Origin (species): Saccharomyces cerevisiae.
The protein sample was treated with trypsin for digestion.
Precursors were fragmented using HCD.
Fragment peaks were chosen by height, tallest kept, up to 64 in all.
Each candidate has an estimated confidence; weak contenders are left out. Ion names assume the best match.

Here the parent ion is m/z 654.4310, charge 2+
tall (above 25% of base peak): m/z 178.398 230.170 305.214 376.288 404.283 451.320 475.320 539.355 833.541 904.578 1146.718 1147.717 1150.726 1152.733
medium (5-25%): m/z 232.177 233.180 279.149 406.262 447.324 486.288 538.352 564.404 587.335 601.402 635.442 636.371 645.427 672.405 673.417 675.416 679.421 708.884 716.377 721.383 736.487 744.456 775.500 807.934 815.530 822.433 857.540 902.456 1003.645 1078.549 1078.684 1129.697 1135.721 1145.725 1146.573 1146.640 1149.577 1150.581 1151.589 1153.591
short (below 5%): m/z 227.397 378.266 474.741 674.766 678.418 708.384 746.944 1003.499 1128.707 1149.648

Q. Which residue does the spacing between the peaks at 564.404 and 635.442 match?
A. Measured gap 71.038 versus residue mass 71.037: a match to alanine (A).

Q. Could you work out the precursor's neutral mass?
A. 1306.847 Da, the result of (m/z minus 1.00728) times 2.

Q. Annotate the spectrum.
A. [(451.320, "y1 +K[TMTpro]"), (564.404, "y2 +L"), (635.442, "y3 +A"), (736.487, "y4 +T"), (833.541, "y5 +P"), (904.578, "y6 +A"), (404.283, "b1 +[TMTpro]-V"), (475.320, "b2 +A"), (673.417, "b4 +PT"), (744.456, "b5 +A"), (857.540, "b6 +L"), (815.530, "y5-H2O"), (376.288, "a1"), (447.324, "a2"), (645.427, "prec-H2O++"), (305.214, "intact tag")]

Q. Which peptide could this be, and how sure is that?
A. [TMTpro]-VAPTALK[TMTpro] 0.99

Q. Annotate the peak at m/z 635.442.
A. m/z 635.442: y3, the last 3 residues (ALK), charge 1+.